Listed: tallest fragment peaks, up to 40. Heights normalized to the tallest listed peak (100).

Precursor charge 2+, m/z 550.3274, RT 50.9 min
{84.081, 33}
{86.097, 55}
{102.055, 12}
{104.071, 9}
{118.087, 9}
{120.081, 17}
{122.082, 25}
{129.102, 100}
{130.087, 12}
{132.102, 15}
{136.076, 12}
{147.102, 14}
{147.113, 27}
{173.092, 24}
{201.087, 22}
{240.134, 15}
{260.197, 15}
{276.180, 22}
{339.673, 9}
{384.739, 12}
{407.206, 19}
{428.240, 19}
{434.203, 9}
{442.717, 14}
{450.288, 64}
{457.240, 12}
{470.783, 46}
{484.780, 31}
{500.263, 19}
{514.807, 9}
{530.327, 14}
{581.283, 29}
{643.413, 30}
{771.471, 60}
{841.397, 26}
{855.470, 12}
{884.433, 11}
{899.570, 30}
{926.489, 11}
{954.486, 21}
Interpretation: AEKQLREIL, probability 98%
Formula: C48H86N14O15
Theoretical neutral mass: 1098.6397 Da
Bond coverage: 7 of 8
Taxon: Homo sapiens
Observed mass: 1098.640 Da
Residues whose order the peaks leave open: R6-E7
Annotated peaks: {"y7++": 450.288, "y6": 771.471, "immonium L/I": 86.097, "immonium K-NH3": 84.081, "b8++": 484.780, "y5": 643.413, "y7": 899.570, "a2": 173.092, "b2": 201.087, "b7++": 428.240, "y1": 132.102, "y4": 530.327, "b7": 855.470, "immonium E": 102.055, "b4": 457.240, "y8++": 514.807}

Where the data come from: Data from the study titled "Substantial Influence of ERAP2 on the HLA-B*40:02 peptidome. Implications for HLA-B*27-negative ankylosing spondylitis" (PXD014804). Derived from Homo sapiens. HLA class I peptides immunopurified from 1x10^9 cells with W6/32 antibody, eluted with 1% TFA, 5 kDa filtered; Reprosil C18-Aqua capillary column, 180 min 7-40% acetonitrile gradient, Q Exactive Plus data-dependent MS/MS. Sample conditions: strain: HMy2.C1R transfected with HLA-B*40:02; material: B lymphoblastoid cells; extract: HLA class I-bound peptides (W6/32 immunoaffinity, acid elution). The peptides were not produced by a protease digestion step. The fragmentation method was HCD.